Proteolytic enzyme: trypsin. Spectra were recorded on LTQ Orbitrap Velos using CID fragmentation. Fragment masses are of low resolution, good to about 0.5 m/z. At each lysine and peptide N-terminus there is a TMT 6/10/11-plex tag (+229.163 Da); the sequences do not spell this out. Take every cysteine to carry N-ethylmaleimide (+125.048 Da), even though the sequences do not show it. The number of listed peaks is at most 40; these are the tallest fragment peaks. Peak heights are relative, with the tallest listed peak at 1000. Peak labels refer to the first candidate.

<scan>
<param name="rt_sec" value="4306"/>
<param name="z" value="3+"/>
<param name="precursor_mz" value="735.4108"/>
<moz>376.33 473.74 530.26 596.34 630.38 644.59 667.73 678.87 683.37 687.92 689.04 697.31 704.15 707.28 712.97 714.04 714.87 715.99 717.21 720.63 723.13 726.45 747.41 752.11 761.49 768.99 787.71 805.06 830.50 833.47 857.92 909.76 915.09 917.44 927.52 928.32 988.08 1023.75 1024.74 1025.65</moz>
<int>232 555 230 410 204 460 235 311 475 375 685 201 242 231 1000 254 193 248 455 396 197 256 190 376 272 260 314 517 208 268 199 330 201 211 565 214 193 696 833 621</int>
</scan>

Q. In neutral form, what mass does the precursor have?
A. 2203.211 Da; that is (m/z − 1.00728) times 3.

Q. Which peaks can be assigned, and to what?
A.
376.33,y_1
596.34,y_3
683.37,y_4
830.50,y_5
917.44,y_6
473.74,b_4++
530.26,b_5++
644.59,b_6++
687.92,b_7++
761.49,b_8++
805.06,b_9++
833.47,b_10++
915.09,b_11++

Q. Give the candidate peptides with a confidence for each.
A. MKVELCSFSGYK
Confidence: confident, 99%

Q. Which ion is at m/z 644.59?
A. Identity of m/z 644.59: b_6++ - the first 6 residues (MKVELC), charge 2+.

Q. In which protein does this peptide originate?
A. Large ribosomal subunit protein eL24 (Rpl24, Q8BP67), residues 1 to 12.

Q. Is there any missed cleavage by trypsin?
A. Missed after K2; count 1.